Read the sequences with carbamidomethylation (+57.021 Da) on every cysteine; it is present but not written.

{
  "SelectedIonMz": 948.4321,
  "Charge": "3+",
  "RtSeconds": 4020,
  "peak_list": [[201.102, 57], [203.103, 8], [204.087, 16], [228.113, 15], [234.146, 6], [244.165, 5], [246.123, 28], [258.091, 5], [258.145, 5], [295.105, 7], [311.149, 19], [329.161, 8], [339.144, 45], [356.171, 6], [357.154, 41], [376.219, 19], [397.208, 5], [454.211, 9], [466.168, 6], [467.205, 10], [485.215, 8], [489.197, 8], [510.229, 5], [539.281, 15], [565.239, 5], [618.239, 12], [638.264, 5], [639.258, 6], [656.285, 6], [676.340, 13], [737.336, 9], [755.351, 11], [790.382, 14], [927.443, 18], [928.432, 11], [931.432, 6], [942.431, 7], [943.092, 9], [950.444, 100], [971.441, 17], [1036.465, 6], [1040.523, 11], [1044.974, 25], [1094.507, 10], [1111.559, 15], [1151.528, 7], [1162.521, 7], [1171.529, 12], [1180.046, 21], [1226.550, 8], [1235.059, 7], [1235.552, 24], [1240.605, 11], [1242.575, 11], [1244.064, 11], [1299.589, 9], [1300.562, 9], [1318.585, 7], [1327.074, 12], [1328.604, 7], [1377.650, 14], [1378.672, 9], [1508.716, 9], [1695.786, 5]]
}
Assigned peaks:
| m/z | ion |
|---|---|
| 201.102 | a1 |
| 258.145 | y2-NH3 |
| 329.161 | a2 |
| 339.144 | b2-H2O |
| 357.154 | b2 |
| 376.219 | y3 |
| 467.205 | b3-H2O |
| 485.215 | b3 |
| 539.281 | y4 |
| 638.264 | b5-H2O |
| 639.258 | b5-NH3 |
| 656.285 | b5 |
| 676.340 | y5 |
| 737.336 | b6-H2O |
| 755.351 | b6 |
| 790.382 | y6 |
| 927.443 | y7 |
| 942.431 | precursor-H2O^3 |
| 971.441 | y16^2 |
| 1036.465 | y17-NH3^2 |
| 1040.523 | y8 |
| 1044.974 | y17^2 |
| 1094.507 | y18^2 |
| 1111.559 | y9 |
| 1151.528 | y19^2 |
| 1171.529 | y20-NH3^2 |
| 1180.046 | y20^2 |
| 1235.059 | y21-H2O^2 |
| 1235.552 | y21-NH3^2 |
| 1240.605 | y10 |
| 1244.064 | y21^2 |
| 1299.589 | y22-NH3^2 |
| 1377.650 | y11 |
| 1508.716 | y12 |
Best candidate: (+42.01)-WQQGNVFSCSVMHEALHNHYTQK, strong, 85%; something unlisted, very weak, 15%
Elemental formula: C124H179N37O37S2; Theoretical neutral mass: 2842.2704 Da; Matched intensity: 58%; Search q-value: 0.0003; Order not fixed by the main ion series: W1-Q2, S8-V11, T21-K23

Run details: The material is from Homo sapiens. Sample details: material: wound fluid; clinical group: fingertip amputation wound; treatment: silicone finger cap. Protease for the digest: trypsin. Instrument of acquisition: Q Exactive HF.